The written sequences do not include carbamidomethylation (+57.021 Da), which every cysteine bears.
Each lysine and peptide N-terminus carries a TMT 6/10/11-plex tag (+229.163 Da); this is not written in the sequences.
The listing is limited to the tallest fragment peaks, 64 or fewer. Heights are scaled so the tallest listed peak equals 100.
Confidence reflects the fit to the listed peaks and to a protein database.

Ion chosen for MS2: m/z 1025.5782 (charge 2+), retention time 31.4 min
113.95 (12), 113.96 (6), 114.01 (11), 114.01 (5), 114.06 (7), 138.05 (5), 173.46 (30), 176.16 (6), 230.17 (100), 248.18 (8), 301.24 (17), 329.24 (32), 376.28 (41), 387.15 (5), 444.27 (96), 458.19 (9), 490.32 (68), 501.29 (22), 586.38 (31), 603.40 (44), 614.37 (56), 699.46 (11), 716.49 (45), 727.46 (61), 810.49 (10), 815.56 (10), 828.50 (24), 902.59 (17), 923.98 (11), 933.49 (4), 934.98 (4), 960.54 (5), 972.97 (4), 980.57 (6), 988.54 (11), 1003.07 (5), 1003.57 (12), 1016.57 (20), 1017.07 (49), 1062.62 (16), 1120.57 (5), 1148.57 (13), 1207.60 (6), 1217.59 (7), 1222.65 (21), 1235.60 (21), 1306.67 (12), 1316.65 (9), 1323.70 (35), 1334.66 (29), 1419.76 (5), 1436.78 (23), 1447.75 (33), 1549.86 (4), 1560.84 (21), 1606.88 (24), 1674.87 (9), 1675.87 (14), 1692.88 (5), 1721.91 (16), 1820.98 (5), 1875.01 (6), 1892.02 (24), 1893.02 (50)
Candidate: VDGLLTCCSVLINK
Confidence in the match: confident
Not ruled out: none
Mods: only the fixed ones | Molecular formula: C83[13C]8H158N20[15N]2O26S2 | Monoisotopic mass: 2049.1368 Da | Matched intensity: 82% | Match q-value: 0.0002 | Protein match: N(G),N(G)-dimethylarginine dimethylaminohydrolase 1 (DDAH1, O94760) | Protein's organism: Homo sapiens
Annotation:
* 230.17 = tag ion
* 301.24 = a1+
* 329.24 = b1+
* 376.28 = y1+
* 444.27 = b2+
* 490.32 = y2+
* 501.29 = b3+
* 586.38 = y3-NH3+
* 603.40 = y3+
* 614.37 = b4+
* 699.46 = y4-NH3+
* 716.49 = y4+
* 727.46 = b5+
* 810.49 = b6-H2O+
* 815.56 = y5+
* 828.50 = b6+
* 902.59 = y6+
* 960.54 = a7+
* 988.54 = b7+
* 1016.57 = p-H2O++
* 1017.07 = p-NH3++
* 1062.62 = y7+
* 1120.57 = a8+
* 1148.57 = b8+
* 1207.60 = a9+
* 1217.59 = b9-H2O+
* 1222.65 = y8+
* 1235.60 = b9+
* 1306.67 = y9-NH3+
* 1316.65 = b10-H2O+
* 1323.70 = y9+
* 1334.66 = b10+
* 1419.76 = y10-NH3+
* 1436.78 = y10+
* 1447.75 = b11+
* 1549.86 = y11+
* 1560.84 = b12+
* 1606.88 = y12+
* 1674.87 = b13+
* 1675.87 = b13+ iso1
* 1721.91 = y13+

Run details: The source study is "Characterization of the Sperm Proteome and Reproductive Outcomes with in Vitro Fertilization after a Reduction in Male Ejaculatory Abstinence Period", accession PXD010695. Material from Homo sapiens was analysed. Experimental condition: material: sperm from semen; clinical group: normal. Proteins were proteolysed with trypsin. Fragmentation: HCD; instrument: Orbitrap Fusion.